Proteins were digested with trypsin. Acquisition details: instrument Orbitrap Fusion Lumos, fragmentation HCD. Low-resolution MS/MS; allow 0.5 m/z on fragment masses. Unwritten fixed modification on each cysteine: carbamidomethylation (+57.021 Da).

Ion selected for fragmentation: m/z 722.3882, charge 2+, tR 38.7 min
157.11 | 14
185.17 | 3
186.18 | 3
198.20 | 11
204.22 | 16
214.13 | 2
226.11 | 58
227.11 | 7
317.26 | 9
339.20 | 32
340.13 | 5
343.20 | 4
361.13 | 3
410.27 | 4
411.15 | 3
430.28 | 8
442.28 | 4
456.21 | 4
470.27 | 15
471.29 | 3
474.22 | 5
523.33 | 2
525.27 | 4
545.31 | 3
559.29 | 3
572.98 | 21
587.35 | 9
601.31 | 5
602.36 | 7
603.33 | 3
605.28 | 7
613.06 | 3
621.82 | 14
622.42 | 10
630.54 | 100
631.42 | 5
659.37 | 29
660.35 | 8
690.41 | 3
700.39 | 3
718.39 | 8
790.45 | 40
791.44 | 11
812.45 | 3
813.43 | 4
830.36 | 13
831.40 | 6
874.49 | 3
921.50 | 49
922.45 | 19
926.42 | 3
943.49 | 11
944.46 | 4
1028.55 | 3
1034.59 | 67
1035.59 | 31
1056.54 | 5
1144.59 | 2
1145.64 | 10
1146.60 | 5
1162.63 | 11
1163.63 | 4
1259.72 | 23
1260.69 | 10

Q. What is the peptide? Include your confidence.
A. AIPQLMMGGDLIGK
Assignment confidence: 99%

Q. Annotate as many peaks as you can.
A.
mz,ion
630.54,y12(2+)
1034.59,y10
921.50,y9
790.45,y8
1035.59,y10 M+1
659.37,y7
1259.72,y12
572.98,y11-H2O(2+)
922.45,y9 M+1
204.22,y2
157.11,a2
1162.63,y11
791.44,y8 M+1
1145.64,y11-NH3
1260.69,y12 M+1
317.26,y3
660.35,y7 M+1
430.28,y4
602.36,y6
1146.60,y11-NH3 M+1
1163.63,y11 M+1
410.27,b4
185.17,b2
545.31,y5
603.33,y6 M+1
523.33,b5
1144.59,y11-H2O

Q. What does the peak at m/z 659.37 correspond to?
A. At m/z 659.37: y7, corresponding to the last 7 residues (GGDLIGK), charge 1+.